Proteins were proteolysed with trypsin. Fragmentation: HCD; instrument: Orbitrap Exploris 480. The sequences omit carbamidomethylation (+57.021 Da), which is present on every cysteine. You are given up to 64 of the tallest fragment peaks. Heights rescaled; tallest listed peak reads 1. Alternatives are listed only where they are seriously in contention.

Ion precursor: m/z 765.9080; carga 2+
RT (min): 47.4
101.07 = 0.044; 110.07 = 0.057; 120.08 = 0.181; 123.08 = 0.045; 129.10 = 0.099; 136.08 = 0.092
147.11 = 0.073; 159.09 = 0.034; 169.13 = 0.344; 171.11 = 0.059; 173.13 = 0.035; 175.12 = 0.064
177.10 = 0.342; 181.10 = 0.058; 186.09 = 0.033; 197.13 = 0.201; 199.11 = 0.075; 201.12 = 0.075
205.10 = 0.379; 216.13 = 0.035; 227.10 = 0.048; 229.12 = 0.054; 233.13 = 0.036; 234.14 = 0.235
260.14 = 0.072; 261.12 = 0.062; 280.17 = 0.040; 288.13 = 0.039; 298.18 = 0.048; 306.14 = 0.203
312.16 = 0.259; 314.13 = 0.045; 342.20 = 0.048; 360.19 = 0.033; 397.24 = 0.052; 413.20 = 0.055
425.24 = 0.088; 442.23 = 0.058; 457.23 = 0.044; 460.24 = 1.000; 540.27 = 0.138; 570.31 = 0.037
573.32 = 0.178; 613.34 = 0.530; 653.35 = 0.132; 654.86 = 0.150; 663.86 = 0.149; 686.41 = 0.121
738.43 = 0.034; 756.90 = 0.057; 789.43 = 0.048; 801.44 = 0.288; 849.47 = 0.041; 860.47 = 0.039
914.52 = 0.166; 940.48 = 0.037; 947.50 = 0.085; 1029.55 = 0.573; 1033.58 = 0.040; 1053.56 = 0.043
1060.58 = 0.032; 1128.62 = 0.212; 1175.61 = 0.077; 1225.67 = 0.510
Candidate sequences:
- GFTPVDIDLLPESK 99%
Mods: none | Formula: C70H111N15O23 | Intensity explained: 87% | Order not fixed by the main ion series: G1-F2, P11-E12
Assigned peaks: 120.08 (imm F), 129.10 (y(1)-H2O), 147.11 (y(1)), 169.13 (internal PV-CO), 171.11 (internal TP-CO), 177.10 (a(2)), 181.10 (internal TP-H2O), 197.13 (internal PV), 199.11 (internal TP), 201.12 (internal DI-CO), 205.10 (b(2)), 216.13 (y(2)-H2O), 227.10 (internal PE), 229.12 (internal DI), 234.14 (y(2)), 280.17 (internal TPV-H2O), 288.13 (b(3)-H2O), 298.18 (internal TPV), 306.14 (b(3)), 312.16 (internal PVD), 314.13 (internal PES), 342.20 (internal IDL), 413.20 (internal TPVD), 425.24 (internal PVDI), 442.23 (y(4)-H2O), 457.23 (internal DIDL), 460.24 (y(4)), 540.27 (internal PVDID), 573.32 (y(5)), 613.34 (y(11) 2+), 653.35 (internal PVDIDL), 654.86 (y(12)-H2O 2+), 663.86 (y(12) 2+), 686.41 (y(6)), 756.90 (prec-H2O 2+), 801.44 (y(7)), 914.52 (y(8)), 940.48 (b(9)-H2O), 1029.55 (y(9)), 1053.56 (b(10)-H2O), 1128.62 (y(10)), 1225.67 (y(11))